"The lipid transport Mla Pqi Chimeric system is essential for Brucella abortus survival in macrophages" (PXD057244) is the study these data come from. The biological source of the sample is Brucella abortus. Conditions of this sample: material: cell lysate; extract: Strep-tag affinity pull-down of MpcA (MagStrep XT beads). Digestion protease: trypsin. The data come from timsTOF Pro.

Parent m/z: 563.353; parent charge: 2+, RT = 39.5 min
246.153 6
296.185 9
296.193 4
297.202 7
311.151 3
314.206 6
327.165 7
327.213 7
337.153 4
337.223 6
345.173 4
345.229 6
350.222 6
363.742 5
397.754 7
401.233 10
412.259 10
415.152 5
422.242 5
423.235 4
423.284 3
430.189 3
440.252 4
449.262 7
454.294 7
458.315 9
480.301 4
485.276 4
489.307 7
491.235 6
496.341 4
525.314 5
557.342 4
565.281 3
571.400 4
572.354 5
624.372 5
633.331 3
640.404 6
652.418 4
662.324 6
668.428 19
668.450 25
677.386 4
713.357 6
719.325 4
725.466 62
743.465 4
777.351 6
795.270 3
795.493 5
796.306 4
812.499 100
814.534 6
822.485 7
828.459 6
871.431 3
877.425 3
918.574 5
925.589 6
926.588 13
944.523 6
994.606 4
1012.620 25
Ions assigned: y2 = 246.153 | y3 = 345.229 | y4 = 458.315 | y5 = 571.400 | y6 = 668.450 | y7 = 725.466 | y8 = 812.499 | y9 = 925.589 | y10 = 1012.620 | b3 = 314.206 | b4 = 401.233 | y3-H2O = 327.213 | y8-H2O++ = 397.754 | y9-H2O++ = 454.294 | y10-H2O = 994.606 | b3-H2O = 296.193 | b5-H2O = 440.252
Interpretation: LSLSGPIIVAR [0.99]
Elemental formula: C51H92N14O14
Calculated monoisotopic mass: 1124.6917 Da
Species: Brucella abortus